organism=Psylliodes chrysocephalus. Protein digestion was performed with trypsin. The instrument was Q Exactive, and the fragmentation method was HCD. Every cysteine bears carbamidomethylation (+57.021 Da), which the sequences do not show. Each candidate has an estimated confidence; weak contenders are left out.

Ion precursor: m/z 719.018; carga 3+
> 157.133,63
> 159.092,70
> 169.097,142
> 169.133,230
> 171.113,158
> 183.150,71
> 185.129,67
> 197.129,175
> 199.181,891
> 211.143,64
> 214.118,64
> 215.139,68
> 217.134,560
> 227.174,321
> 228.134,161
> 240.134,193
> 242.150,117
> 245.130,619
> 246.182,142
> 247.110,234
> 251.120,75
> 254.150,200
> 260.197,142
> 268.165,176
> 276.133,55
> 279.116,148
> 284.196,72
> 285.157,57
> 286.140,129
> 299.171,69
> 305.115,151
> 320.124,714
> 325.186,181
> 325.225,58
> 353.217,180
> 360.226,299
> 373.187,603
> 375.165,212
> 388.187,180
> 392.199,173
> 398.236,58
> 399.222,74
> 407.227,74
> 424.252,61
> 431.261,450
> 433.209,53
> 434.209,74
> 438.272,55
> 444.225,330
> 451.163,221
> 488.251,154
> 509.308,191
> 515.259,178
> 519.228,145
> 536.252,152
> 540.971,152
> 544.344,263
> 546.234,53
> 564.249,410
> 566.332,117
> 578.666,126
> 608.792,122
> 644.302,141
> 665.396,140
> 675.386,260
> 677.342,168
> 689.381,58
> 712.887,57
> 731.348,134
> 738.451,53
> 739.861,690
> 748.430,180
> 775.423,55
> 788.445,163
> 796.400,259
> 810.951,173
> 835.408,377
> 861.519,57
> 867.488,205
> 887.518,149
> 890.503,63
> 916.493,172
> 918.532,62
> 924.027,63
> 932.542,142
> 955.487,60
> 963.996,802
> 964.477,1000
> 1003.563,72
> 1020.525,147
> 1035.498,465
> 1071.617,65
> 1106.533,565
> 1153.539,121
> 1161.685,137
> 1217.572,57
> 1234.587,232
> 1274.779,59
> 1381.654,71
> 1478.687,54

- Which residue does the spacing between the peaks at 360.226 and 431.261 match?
  Difference 71.035, in line with alanine (A) (residue mass 71.037).

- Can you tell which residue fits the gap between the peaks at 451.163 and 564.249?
  With a residue mass of 113.084, leucine or isoleucine (L/I) matches the gap of 113.086.

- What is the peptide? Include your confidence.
  GDFMLLPFQAAECMLANVK - near certain

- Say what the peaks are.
  * 246.182 = y2
* 360.226 = y3
* 431.261 = y4
* 544.344 = y5
* 675.386 = y6
* 835.408 = y7
* 1035.498 = y9
* 1106.533 = y10
* 1234.587 = y11
* 1381.654 = y12
* 739.861 = y13 2+
* 796.400 = y14 2+
* 320.124 = b3
* 451.163 = b4
* 564.249 = b5
* 677.342 = b6
* 1217.572 = y11-NH3
* 608.792 = y11-H2O 2+
* 731.348 = y13-NH3 2+
* 546.234 = b5-H2O
* 536.252 = a5
* 285.157 = internal-ANV
* 299.171 = internal-LAN
* 373.187 = internal-PFQ
* 392.199 = internal-FML
* 444.225 = internal-PFQA
* 515.259 = internal-PFQAA
* 644.302 = internal-PFQAAE

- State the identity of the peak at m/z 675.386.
  The peak at m/z 675.386 is the ion y6, which here means the last 6 residues (MLANVK), charge 1+.

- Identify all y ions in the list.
  y2, y3, y4, y5, y6, y7, y9, y10, y11, y12, y13 and y14.

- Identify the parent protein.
  Tudor domain-containing protein (PSYICH_LOCUS2271, A0A9P0G6X4), residues 481 to 499.

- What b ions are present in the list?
  b3, b4, b5 and b6.